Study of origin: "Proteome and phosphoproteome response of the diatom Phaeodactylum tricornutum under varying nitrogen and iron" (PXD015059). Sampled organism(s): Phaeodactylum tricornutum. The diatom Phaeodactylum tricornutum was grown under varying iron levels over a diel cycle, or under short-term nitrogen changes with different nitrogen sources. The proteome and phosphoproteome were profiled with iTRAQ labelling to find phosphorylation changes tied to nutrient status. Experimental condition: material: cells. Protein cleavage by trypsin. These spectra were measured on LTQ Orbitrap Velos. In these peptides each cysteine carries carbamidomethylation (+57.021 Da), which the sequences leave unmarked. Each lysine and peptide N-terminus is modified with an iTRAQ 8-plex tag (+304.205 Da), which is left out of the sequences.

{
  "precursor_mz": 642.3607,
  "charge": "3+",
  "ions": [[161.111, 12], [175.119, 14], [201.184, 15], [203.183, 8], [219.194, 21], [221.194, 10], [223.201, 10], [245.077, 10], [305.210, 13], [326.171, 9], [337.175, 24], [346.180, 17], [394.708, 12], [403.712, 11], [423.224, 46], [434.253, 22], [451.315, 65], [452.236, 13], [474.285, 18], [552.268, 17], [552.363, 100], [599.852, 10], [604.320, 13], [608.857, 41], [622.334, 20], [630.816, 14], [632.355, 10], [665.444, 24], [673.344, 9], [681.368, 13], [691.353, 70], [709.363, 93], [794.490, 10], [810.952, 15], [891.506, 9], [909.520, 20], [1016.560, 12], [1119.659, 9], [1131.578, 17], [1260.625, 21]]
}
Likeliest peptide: ESTSPPLDELTK
Posterior probability: 0.99
Mods: only the fixed ones
Error: -0.6 ppm
Intensity explained: 74%
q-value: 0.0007
Protein match: Dehydrogenase E1 component domain-containing protein (PTTT1_LOCUS30475, A0A8J9T6E4)
Species: Phaeodactylum tricornutum
Measured neutral mass: 1924.060 Da
Residues the ladder does not order: S2-T3, P6-L7
Explained peaks: 552.363: y2, 709.363: b4, 691.353: b4-H2O, 451.315: y1, 423.224: internal-PPLD, 608.857: y8^2, 665.444: y3, 434.253: b1, 1260.625: b9, 909.520: y5, 622.334: b3, 1131.578: b8, 552.268: internal-PPLDE, 604.320: b3-H2O, 305.210: tag ion, 681.368: a4, 1016.560: b7, 794.490: y4, 599.852: y8-H2O^2, 245.077: internal-DE, 1119.659: y7, 891.506: y5-H2O, 326.171: internal-PLD